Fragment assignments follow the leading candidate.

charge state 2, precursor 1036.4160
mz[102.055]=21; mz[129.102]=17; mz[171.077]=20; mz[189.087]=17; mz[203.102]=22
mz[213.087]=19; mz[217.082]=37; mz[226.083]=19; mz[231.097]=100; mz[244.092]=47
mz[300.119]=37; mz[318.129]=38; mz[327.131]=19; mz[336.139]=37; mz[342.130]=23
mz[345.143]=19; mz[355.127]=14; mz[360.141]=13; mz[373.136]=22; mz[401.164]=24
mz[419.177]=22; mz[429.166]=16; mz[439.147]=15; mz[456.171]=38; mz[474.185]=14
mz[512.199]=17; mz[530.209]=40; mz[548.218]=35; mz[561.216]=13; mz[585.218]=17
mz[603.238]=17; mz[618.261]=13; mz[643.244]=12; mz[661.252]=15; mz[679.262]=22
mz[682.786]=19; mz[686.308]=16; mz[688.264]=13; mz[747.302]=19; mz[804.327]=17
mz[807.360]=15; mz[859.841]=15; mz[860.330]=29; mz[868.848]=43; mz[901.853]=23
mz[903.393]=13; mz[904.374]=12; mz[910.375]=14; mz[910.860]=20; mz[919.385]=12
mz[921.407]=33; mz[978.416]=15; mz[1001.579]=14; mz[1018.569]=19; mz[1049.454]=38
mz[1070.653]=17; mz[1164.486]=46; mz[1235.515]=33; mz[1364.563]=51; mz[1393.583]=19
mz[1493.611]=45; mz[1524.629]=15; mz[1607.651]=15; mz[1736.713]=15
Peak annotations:
y3 336.139
y13 1393.583
y14 1524.629
b2 189.087
b3 318.129
b4 419.177
b5 548.218
b6 679.262
b7 807.360
b8 921.407
b9 978.416
b10 1049.454
b11 1164.486
b12 1235.515
b12++ 618.261
b13 1364.563
b13++ 682.786
b14 1493.611
b14++ 747.302
b15 1607.651
b15++ 804.327
b16 1736.713
b16++ 868.848
b17++ 919.385
y2-H2O 217.082
y5-H2O 561.216
b2-H2O 171.077
b3-H2O 300.119
b4-H2O 401.164
b5-H2O 530.209
b6-H2O 661.252
b8-H2O 903.393
b8-NH3 904.374
b16-H2O++ 859.841
b16-NH3++ 860.330
b17-H2O++ 910.375
b17-NH3++ 910.860
TE-CO internal 203.102
TE-H2O internal 213.087
EN-H2O internal 226.083
TE internal 231.097
EN internal 244.092
NET-H2O internal 327.131
ETE-H2O internal 342.130
NET internal 345.143
EEN-H2O internal 355.127
ETE internal 360.141
EEN internal 373.136
ENET internal 474.185
E immonium 102.055
Sequence: STETEMKNGADAEENETES (prob. 0.99)
Elemental formula: C79H126N22O41S
Error: +0.1 ppm
Backbone bonds with an ion: 16 of 18
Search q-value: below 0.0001
Neutral mass: 2070.817 Da
Residues whose order the peaks leave open: S1-T2, E18-S19

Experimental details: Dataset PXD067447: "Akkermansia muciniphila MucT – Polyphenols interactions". Species sampled: Akkermansia muciniphila ATCC BAA-835. Experimental condition: strain: MucT (ATCC BAA-835); material: cells; medium: basal medium; treatment: vehicle control; time: 21 h. Digestion protease: trypsin. Spectra were recorded on Orbitrap Exploris 480 using HCD fragmentation.